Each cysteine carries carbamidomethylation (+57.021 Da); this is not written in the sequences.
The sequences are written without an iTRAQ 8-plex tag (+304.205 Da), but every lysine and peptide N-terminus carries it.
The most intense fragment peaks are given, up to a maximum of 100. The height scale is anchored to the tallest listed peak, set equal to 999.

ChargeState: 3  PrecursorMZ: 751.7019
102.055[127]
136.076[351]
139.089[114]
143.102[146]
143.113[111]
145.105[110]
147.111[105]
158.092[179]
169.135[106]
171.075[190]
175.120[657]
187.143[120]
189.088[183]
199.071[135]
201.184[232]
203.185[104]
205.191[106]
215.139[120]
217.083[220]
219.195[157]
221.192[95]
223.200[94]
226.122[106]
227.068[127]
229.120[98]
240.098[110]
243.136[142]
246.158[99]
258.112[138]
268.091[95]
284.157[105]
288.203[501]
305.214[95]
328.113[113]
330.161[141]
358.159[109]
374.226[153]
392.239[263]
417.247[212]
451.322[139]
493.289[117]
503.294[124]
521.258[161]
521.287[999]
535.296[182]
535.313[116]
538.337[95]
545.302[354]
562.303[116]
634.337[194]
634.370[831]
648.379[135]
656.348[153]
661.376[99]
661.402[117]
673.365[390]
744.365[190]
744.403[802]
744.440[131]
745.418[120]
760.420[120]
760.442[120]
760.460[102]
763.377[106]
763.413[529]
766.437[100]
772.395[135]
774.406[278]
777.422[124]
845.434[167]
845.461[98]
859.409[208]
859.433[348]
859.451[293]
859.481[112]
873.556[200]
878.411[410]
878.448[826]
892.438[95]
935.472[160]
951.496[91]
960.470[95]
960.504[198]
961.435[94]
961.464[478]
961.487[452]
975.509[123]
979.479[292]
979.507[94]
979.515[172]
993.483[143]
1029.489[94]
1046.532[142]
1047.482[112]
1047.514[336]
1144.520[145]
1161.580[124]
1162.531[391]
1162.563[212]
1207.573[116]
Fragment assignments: 102.055 (imm(E)), 158.092 (y1-NH3), 175.120 (y1), 288.203 (y2), 305.214 (intact tag), 358.159 (LED internal), 392.239 (b1), 417.247 (y3), 493.289 (a2), 521.287 (b2), 545.302 (y4), 634.370 (b3), 656.348 (y5-NH3), 673.365 (y5), 744.403 (y6), 745.418 (b4-H2O), 763.413 (b4), 878.448 (b5), 951.496 (a6), 961.487 (b6-H2O), 979.479 (b6), 1029.489 (y9-NH3), 1046.532 (y9), 1144.520 (y10-NH3)
Peptide call: SELEDTLDSTNAQQELR [high, 99%]
Mods: only the fixed ones; Elemental formula: C85[13C]7H153N26[15N]O38; Calculated monoisotopic mass: 2252.1075 Da; Precursor error: -10.5 ppm; Bond coverage: 13 of 16; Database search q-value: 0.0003; Species: Felis catus; Precursor neutral mass: 2252.084 Da

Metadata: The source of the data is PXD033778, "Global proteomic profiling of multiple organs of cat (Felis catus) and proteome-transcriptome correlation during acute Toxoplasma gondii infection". The sample was obtained from Felis catus. Sample details: time: 7 days post-infection. enzyme=trypsin. The mass spectrometer was TripleTOF 5600.